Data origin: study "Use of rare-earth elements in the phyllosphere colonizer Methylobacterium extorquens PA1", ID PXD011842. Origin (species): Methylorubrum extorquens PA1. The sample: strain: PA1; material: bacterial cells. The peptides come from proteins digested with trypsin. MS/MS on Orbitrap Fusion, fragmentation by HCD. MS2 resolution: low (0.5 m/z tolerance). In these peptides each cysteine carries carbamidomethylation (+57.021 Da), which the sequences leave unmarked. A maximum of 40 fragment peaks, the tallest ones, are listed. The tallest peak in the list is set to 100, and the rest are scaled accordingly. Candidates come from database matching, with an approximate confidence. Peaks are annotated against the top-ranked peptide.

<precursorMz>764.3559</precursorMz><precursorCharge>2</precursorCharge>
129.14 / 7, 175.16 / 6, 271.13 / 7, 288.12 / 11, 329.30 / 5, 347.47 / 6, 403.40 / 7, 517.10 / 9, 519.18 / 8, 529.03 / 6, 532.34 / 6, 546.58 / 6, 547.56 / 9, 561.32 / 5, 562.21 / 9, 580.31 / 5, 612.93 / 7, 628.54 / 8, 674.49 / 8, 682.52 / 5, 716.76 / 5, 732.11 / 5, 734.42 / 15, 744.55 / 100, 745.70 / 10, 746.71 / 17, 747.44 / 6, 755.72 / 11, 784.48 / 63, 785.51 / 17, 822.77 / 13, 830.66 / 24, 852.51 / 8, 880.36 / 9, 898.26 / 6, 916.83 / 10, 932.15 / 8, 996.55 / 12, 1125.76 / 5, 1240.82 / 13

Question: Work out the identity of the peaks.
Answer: [(175.16, "y1"), (744.55, "y6"), (996.55, "y8"), (1125.76, "y9"), (1240.82, "y10"), (288.12, "b2"), (403.40, "b3"), (532.34, "b4"), (784.48, "b6"), (271.13, "b2-NH3"), (755.72, "p-H2O++"), (745.70, "y6 13C"), (785.51, "b6 13C")]

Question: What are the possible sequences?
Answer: MRDEHDPIEMVR (confidence 0.99)

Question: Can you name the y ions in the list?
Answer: y1, y6, y8, y9 and y10.

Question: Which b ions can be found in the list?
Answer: b2, b3, b4 and b6.

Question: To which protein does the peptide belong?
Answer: Pyruvate dehydrogenase E1 component subunit alpha (pdhA, A0AAX3W968), residues 285 to 296.